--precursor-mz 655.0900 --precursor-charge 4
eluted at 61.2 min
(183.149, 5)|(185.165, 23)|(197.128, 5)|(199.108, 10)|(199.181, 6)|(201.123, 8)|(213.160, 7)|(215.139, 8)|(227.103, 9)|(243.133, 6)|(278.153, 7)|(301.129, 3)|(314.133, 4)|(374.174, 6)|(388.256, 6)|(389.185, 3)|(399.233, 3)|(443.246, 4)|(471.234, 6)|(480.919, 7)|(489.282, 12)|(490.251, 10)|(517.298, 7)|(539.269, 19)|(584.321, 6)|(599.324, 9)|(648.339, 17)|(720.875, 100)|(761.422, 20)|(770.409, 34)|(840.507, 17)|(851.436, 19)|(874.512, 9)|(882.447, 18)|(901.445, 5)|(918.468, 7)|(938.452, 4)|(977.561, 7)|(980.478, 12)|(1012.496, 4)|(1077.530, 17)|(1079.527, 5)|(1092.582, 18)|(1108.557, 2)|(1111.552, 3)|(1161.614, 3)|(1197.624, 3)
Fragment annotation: 185.17 = a2, 761.42 = y6, 648.34 = y5, 874.51 = y7, 213.16 = b2, 517.30 = y4, 374.17 = internal LME, 388.26 = y3, 1079.53 = y17-NH3^2+, 443.25 = b4
Interpretation: VIETNRENDKQETWLLMELQK
Confidence in the match: probable
Molecular formula: C113H185N31O38S; Precursor error: +3.5 ppm; Intensity explained: 20%; Bond coverage: 7 of 20; From protein: Desmoplakin (Dsp, E9Q557); Location: 666-686; Protein's organism: Mus musculus; Observed mass: 2616.331 Da; Order not fixed by the main ion series: V1-I2, E3-T4, N5-W14, L19-K21

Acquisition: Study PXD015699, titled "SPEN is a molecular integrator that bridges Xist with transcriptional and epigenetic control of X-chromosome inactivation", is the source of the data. This sample is of Mus musculus origin. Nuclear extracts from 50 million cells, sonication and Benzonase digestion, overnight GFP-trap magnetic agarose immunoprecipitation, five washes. The sample: material: nuclear extract; extract: GFP-trap immunoprecipitate. Enzyme: trypsin. Measured on Q Exactive HF-X (HCD).